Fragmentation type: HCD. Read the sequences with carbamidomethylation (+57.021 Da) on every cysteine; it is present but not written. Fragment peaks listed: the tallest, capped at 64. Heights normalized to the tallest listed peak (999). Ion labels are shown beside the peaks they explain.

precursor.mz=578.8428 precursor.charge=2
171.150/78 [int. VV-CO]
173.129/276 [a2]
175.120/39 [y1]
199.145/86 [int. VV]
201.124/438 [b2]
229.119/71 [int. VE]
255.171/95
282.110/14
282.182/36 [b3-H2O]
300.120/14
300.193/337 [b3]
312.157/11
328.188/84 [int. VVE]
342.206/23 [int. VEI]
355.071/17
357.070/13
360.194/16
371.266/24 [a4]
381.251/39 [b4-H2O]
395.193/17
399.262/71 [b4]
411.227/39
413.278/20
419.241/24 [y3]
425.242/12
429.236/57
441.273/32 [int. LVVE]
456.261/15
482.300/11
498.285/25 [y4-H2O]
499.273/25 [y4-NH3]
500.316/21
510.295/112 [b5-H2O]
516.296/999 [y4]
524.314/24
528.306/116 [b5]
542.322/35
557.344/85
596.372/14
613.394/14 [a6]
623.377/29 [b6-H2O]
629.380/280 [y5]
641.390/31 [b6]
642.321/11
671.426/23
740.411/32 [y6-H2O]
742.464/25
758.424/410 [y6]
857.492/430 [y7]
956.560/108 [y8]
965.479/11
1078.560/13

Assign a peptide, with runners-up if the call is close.
SLVVEIPPFR [very strong]

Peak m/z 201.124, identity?
m/z 201.124 is identified as b2, representing the first 2 residues (SL), charge 1+.

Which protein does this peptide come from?
Nuclear factor of activated T-cells, cytoplasmic 1 (NFATC1, O95644), residues 655 to 664.

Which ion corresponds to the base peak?
m/z 516.296 represents y4, namely the last 4 residues (PPFR), charge 1+.

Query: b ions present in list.
b2, b3, b4, b5 and b6.